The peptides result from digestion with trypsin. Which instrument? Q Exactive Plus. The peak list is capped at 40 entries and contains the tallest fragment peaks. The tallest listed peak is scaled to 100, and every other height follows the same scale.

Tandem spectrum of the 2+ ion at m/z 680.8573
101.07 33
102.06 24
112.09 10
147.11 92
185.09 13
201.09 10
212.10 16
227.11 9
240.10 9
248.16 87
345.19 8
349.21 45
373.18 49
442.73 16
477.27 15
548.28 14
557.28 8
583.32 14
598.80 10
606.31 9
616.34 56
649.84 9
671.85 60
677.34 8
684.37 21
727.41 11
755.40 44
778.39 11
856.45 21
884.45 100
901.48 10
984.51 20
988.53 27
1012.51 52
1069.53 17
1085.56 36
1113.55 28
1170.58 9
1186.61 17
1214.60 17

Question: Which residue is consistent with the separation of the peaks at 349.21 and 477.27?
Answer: The residue mass of glutamine (Q) is 128.06, which matches the gap of 128.06.

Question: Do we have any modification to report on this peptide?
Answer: No.

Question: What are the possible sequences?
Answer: ESRPLTAEQTTK (confidence 99%)

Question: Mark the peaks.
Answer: 101.07 (imm(Q)) | 102.06 (a1) | 112.09 (imm(R-NH3)) | 147.11 (y1) | 201.09 (internal AE) | 248.16 (y2) | 345.19 (a3) | 349.21 (y3) | 373.18 (b3) | 442.73 (b8²⁺) | 477.27 (y4) | 548.28 (b10-H2O²⁺) | 557.28 (b10²⁺) | 583.32 (b5) | 598.80 (b11-H2O²⁺) | 606.31 (y5) | 616.34 (y11²⁺) | 671.85 (parent-H2O²⁺) | 677.34 (y6) | 684.37 (b6) | 727.41 (a7) | 755.40 (b7) | 778.39 (y7) | 856.45 (a8) | 884.45 (b8) | 984.51 (a9) | 988.53 (y9) | 1012.51 (b9) | 1085.56 (a10) | 1113.55 (b10) | 1186.61 (a11) | 1214.60 (b11)